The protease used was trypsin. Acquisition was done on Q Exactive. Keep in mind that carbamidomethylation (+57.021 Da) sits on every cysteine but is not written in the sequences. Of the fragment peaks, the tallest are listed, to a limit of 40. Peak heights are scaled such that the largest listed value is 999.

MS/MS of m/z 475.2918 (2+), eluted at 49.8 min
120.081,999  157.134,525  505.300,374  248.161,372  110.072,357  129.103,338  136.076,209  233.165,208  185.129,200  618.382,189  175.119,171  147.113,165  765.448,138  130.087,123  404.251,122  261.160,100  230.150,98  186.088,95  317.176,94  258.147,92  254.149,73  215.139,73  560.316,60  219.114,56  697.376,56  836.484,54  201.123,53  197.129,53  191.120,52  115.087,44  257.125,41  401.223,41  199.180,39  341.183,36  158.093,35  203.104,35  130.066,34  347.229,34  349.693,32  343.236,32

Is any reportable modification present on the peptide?
No modification to report.

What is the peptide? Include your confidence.
- LAFLTGVTK (99%)

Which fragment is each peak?
120.081 → immonium F
157.134 → a2
505.300 → y5
248.161 → y2
129.103 → y1-H2O
233.165 → int FL-CO
185.129 → b2
618.382 → y6
147.113 → y1
765.448 → y7
130.087 → y1-NH3
404.251 → y4
261.160 → int FL
230.150 → y2-H2O
258.147 → int TGV
215.139 → int LT
219.114 → int AF
836.484 → y8
201.123 → int VT
197.129 → int LT-H2O
191.120 → int AF-CO
347.229 → y3

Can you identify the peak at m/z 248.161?
m/z 248.161 is assigned as y2, that is, the last 2 residues (TK), charge 1+.

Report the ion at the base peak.
Ion: immonium F. m/z: 120.081. Corresponds to the immonium ion of phenylalanine.